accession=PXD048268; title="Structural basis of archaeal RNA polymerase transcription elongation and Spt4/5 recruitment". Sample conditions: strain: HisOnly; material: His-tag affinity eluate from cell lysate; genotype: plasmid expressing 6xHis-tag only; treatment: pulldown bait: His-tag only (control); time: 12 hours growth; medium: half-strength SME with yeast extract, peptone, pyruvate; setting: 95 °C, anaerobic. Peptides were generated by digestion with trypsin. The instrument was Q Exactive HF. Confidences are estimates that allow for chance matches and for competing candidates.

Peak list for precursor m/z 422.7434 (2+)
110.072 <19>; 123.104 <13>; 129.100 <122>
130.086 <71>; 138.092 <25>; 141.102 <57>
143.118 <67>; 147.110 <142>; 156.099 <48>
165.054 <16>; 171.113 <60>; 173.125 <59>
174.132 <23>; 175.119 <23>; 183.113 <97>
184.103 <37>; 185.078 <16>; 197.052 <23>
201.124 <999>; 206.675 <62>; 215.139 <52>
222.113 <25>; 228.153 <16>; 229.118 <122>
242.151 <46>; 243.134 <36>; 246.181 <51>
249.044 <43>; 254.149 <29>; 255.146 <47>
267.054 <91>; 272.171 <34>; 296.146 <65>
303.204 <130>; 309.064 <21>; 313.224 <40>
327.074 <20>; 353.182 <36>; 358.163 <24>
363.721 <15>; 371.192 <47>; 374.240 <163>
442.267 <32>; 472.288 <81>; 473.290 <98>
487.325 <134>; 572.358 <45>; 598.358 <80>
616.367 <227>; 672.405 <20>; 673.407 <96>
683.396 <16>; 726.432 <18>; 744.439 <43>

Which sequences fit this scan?
DLELAGVK
Assignment confidence: firm, 99%

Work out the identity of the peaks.
y1-NH3 130.086 | y1 147.110 | a2 201.124 | LE-CO internal 215.139 | b2 229.118 | LAG internal 242.151 | LE internal 243.134 | y2 246.181 | y3 303.204 | b3 358.163 | ELAG internal 371.192 | y4 374.240 | y5 487.325 | y6-H2O 598.358 | y6 616.367

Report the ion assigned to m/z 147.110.
The peak at m/z 147.110 belongs to y1, i.e. the last residue (K), charge 1+.

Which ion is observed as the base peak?
m/z 201.124 is identified as a2, representing the first 2 residues (DL), charge 1+, minus CO.